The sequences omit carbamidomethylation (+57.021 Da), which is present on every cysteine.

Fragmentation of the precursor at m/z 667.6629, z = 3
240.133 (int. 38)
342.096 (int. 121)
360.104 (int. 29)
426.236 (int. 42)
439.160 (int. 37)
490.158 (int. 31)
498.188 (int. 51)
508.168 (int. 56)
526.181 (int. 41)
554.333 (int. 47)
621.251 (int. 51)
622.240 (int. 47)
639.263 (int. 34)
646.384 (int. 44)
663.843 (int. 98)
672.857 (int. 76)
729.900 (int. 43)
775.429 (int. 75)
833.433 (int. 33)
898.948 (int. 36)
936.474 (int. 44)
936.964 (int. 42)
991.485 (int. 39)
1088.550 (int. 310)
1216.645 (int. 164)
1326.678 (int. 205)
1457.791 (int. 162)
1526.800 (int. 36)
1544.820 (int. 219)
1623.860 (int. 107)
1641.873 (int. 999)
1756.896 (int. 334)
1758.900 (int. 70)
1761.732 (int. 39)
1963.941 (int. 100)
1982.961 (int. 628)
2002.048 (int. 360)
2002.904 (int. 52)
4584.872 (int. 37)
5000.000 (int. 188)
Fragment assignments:
y5	646.384
y6 +E	775.429
y8 +SE	991.485
y9 +P	1088.550
y10 +K	1216.645
y11 2+ +Q	672.857
y12 +L	1457.791
y13 +S	1544.820
y14 +P	1641.873
y15 +D	1756.896
y16 2+ +D	936.474
b3 +EDD	360.104
y11-H2O	1326.678
y11-H2O 2+	663.843
y13-H2O	1526.800
y14-H2O	1623.860
b3-H2O	342.096
b5-H2O	526.181
b6-H2O	639.263
int PSLQ	426.236
int PSLQK	554.333
Rank 1: EDDPSLQKPSEEEIKEK
Confidence: 99%
Other candidates: -
Calculated monoisotopic mass: 1999.9586 Da
Precursor mass error: +4.1 ppm
Backbone bonds with an ion: 11 of 16
Neutral mass: 1999.967 Da
Stretches of unproven order: S10-E11, E13-K17

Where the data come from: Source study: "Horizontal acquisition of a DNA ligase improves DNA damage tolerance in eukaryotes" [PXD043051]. Derived from Adineta vaga. Sample details: material: whole animal soluble protein extract. The protease here was trypsin. Instrument used: timsTOF Pro.